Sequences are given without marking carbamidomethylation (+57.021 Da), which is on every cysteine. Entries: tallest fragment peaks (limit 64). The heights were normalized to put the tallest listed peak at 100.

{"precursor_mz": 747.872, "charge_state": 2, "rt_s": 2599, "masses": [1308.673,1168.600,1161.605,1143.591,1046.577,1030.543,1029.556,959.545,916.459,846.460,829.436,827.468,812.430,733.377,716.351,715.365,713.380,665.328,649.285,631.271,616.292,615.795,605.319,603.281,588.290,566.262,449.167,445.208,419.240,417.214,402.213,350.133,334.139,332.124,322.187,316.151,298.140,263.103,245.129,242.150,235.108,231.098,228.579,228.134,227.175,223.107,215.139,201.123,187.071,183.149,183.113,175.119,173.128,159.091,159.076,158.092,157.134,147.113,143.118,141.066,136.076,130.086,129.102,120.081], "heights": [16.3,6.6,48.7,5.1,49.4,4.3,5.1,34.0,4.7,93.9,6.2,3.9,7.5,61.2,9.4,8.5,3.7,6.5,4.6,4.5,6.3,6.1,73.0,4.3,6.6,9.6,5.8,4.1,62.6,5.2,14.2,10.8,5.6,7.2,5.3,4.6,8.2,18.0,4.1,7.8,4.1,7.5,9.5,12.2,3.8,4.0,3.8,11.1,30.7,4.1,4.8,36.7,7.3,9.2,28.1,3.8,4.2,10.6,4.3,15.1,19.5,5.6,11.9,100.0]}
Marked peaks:
* 175.12 = y1 +R
* 322.19 = y2 +F
* 419.24 = y3 +P
* 605.32 = y4 +W
* 733.38 = y5 +Q
* 846.46 = y6 +L
* 959.55 = y7 +L
* 1046.58 = y8 +S
* 1161.61 = y9 +D
* 1308.67 = y10 +F
* 187.07 = b2 +GE
* 334.14 = b3 +F
* 449.17 = b4 +D
* 649.29 = b6 +SL
* 158.09 = y1-NH3
* 402.21 = y3-NH3
* 588.29 = y4-NH3
* 716.35 = y5-NH3
* 829.44 = y6-NH3
* 1029.56 = y8-NH3
* 1143.59 = y9-H2O
* 631.27 = b6-H2O
* 159.08 = a2
* 173.13 = int SL-CO
* 183.11 = int SL-H2O
* 201.12 = int SL
* 227.18 = int LL
* 235.11 = int FD-CO
* 242.15 = int LQ
* 245.13 = int PF
* 263.10 = int FD
* 298.14 = int DSL-H2O
* 316.15 = int DSL
* 332.12 = int FDS-H2O
* 350.13 = int FDS
* 120.08 = imm F
* 159.09 = imm W
ID: GEFDSLLQWPFR
Confidence: very high, 99%
Elemental formula: C71H99N17O19 | Calculated monoisotopic mass: 1493.7303 Da | Explained intensity: 81%

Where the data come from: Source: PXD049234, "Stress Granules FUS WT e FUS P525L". organism=Homo sapiens. Proteins were cut into peptides with trypsin. Recorded with HCD fragmentation (instrument: Orbitrap Exploris 480).